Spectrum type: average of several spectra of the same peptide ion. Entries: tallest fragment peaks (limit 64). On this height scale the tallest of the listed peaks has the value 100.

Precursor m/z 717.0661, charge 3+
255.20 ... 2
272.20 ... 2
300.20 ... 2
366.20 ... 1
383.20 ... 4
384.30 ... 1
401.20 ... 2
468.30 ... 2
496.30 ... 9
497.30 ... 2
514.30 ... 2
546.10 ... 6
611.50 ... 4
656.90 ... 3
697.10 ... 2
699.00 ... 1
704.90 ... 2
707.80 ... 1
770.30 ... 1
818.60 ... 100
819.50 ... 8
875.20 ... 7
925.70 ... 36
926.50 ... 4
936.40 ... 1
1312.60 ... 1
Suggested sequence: WLTIPIIPGEC(+57.02)IRPNELK - 90%
Modifications: carbamidomethylation on C11
Elemental formula: C99H161N25O26S
Calculated monoisotopic mass: 2148.1765 Da
Intensity explained: 86%
Backbone bonds with an ion: 5 of 17
Annotation: 272.20 = a(2) | 300.20 = b(2) | 383.20 = b(3)-H2O | 384.30 = b(3)-H2O 13C | 401.20 = b(3) | 496.30 = b(4)-H2O or b(9)++ | 514.30 = b(4) | 546.10 = y(14)+++ | 611.50 = b(5) | 656.90 = y(11)++ | 818.60 = y(14)++ | 875.20 = y(15)++ | 925.70 = y(16)++ | 1312.60 = y(11)

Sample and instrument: The sample under study is from Schizosaccharomyces pombe. Fragmentation used: CID. Fragment masses are of low resolution, good to about 0.5 m/z.